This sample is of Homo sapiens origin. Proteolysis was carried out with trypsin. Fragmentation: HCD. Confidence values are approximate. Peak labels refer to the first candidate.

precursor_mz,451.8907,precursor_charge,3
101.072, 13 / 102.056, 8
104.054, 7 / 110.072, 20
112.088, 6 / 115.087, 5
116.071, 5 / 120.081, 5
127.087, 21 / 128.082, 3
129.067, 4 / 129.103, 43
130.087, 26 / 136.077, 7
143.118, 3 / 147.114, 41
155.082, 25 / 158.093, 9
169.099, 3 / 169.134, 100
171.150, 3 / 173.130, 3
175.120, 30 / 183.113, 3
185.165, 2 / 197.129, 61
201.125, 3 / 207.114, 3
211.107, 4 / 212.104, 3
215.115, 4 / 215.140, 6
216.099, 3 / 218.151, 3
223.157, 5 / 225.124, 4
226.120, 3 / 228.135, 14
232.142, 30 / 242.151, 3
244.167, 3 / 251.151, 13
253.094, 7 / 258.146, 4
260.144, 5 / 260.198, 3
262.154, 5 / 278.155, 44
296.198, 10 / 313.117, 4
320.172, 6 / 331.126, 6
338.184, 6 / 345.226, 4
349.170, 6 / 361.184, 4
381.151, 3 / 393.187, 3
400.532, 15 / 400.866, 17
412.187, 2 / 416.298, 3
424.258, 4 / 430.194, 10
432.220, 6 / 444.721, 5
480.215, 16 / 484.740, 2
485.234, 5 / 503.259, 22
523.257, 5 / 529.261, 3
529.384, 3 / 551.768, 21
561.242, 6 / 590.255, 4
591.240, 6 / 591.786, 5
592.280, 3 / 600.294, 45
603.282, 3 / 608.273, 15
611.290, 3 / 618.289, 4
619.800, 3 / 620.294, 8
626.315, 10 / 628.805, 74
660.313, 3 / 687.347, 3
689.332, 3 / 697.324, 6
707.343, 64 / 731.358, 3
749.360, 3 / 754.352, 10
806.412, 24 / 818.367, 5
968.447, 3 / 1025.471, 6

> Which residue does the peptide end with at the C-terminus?
Arginine (R)

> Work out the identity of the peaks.
175.120 -> y1, 232.142 -> y2, 361.184 -> y3, 432.220 -> y4, 503.259 -> y5, 618.289 -> y6, 818.367 -> y8, 523.257 -> y10^2+, 551.768 -> y11^2+, 600.294 -> y12^2+, 400.532 -> y12^3+, 628.805 -> y13^2+, 155.082 -> b2, 158.093 -> y1-NH3, 215.115 -> y2-NH3, 591.786 -> y12-NH3^2+, 619.800 -> y13-H2O^2+, 620.294 -> y13-NH3^2+, 127.087 -> a2, 212.104 -> int. GPG, 226.120 -> int. PGA, 102.056 -> imm. E, 112.088 -> imm. R-NH3, 400.866 -> y12^3+ iso1

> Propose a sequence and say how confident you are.
PGPGARAEDAAEGR (high, 99%)